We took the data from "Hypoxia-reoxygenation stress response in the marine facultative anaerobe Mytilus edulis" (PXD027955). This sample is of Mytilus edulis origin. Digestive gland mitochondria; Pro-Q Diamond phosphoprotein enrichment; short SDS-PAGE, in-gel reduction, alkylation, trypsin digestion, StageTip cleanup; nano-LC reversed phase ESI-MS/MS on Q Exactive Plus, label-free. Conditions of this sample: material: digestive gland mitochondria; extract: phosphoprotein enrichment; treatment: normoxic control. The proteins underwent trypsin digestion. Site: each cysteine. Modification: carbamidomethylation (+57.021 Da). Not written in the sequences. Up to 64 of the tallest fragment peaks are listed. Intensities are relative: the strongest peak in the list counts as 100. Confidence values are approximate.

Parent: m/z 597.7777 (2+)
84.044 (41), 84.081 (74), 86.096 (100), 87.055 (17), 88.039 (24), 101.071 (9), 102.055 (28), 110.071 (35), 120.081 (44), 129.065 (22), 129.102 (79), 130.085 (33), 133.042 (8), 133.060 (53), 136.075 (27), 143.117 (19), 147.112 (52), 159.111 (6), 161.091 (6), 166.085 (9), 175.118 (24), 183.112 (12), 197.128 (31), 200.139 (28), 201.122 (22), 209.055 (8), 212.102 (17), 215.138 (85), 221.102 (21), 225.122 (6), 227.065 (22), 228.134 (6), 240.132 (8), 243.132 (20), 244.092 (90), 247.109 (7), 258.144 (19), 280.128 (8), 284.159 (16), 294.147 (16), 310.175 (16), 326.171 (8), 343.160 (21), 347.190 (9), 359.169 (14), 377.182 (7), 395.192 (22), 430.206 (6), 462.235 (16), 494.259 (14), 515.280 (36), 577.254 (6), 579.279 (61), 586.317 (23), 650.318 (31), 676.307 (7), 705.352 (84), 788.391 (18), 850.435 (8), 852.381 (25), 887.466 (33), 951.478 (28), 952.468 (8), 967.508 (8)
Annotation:
244.092 → b2
705.352 → y6
129.102 → y1-H2O
84.081 → K-NH3 immonium
147.112 → y1
120.081 → F immonium
84.044 → E-H2O immonium
130.085 → y1-NH3
102.055 → E immonium
852.381 → y7
88.039 → a1
227.065 → b2-NH3
343.160 → b3
258.144 → y2-H2O
788.391 → y7-CH4SO
87.055 → N immonium
359.169 → PNF internal
494.259 → y4
347.190 → y3
101.071 → Q immonium
430.206 → PNFA internal
Possible sequences:
- DQVM[+15.9949]PNFAEK - 0.99
Mods: oxidation on M4
Molecular formula: C51H79N13O18S
Precursor error: +1.8 ppm
Share of listed intensity explained: 44%
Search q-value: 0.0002
Precursor neutral mass: 1193.541 Da
Residues the ladder does not order: D1-Q2, P5-N6, A8-E9
Further peaks fit a co-eluting peptide: EITSLAPSTM[+15.9949]K/2 at m/z 597.31, with b2 243.132, y2 294.147, y3 395.192, y5 579.279, y6 650.318, y8 850.435, y9 951.478